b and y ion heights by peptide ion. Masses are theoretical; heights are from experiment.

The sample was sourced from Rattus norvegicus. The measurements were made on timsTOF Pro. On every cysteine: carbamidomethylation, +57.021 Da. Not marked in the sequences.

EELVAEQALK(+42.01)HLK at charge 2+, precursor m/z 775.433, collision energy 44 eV
259.092 31 b2
260.197 27 y2
372.177 62 b3
397.256 32 y3
471.245 15 b4
542.282 19 b5
567.361 100 y4
671.325 31 b6
680.445 21 y5
751.482 23 y6
799.383 24 b7
870.420 16 b8
879.541 41 y7
983.504 24 b9
1008.584 29 y8
1079.621 49 y9
1153.610 5 b10
1178.689 15 y10
1291.773 4 y11
1403.753 15 b12

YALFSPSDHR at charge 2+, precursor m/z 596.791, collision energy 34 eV
235.108 44 b2
312.178 52 y2
348.192 35 b3
427.205 47 y3
495.260 39 b4
611.290 100 y5
698.322 31 y6
845.390 71 y7
958.474 54 y8
1029.511 37 y9

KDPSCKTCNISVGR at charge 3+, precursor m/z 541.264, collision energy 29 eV
341.182 85 b3
418.241 57 y4
489.213 100 b8++
531.325 55 y5
689.832 88 y12++
747.345 72 y13++
805.398 57 y7
906.446 80 y8